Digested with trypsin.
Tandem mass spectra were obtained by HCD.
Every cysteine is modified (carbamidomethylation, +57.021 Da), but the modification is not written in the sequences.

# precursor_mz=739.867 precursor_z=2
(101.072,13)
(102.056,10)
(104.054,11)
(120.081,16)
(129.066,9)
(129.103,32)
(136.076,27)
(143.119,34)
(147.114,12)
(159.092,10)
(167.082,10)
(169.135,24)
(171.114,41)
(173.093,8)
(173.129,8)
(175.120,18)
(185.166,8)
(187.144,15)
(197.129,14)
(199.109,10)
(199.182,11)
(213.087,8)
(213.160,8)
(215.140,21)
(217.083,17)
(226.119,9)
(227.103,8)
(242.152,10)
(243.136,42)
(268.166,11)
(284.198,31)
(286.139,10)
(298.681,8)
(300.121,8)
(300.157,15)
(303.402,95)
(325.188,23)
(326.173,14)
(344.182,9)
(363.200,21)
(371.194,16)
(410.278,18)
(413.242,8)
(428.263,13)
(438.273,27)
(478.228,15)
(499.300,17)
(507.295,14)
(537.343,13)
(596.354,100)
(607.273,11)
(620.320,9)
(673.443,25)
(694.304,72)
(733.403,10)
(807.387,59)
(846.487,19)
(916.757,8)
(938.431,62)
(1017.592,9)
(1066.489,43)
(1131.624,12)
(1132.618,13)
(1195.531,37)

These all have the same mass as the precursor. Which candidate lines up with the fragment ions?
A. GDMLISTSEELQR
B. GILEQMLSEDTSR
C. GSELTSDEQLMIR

The answer is B, GILEQMLSEDTSR.

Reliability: 99%
Ion assignments:
101.072 → immonium Q
102.056 → immonium E
104.054 → immonium M
143.119 → a(2)
171.114 → b(2)
175.120 → y(1)
284.198 → b(3)
363.200 → y(3)
371.194 → LEQ internal
413.242 → b(4)
478.228 → y(4)
607.273 → y(5)
694.304 → y(6)
807.387 → y(7)
938.431 → y(8)
1066.489 → y(9)
1195.531 → y(10)